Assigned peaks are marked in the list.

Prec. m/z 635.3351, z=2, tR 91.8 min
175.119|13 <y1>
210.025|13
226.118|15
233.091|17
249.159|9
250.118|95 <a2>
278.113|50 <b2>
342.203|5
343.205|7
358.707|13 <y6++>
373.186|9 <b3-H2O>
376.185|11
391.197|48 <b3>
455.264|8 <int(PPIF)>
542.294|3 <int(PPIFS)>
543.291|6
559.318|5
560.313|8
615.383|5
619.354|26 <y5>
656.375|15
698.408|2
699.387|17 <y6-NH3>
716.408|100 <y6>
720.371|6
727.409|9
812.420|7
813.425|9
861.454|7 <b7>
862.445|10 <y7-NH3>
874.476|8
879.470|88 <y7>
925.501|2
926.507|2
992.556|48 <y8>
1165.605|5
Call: NYIYPPIFSR (confidence 99%)
PTMs: none
Explained intensity: 76%
Bonds covered: 6 of 9
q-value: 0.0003
Protein match: ferroxidase (f5, A0A1S3NXF1)
Protein's organism: Salmo salar
Measured neutral mass: 1268.656 Da
Order taken from the database: N1-Y2, P6-I7, F8-S9

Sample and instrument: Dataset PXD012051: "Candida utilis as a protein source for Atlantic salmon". The biological material was derived from Salmo salar. Conditions of this sample: material: blood plasma. Protease for the digest: trypsin. The data come from Q Exactive.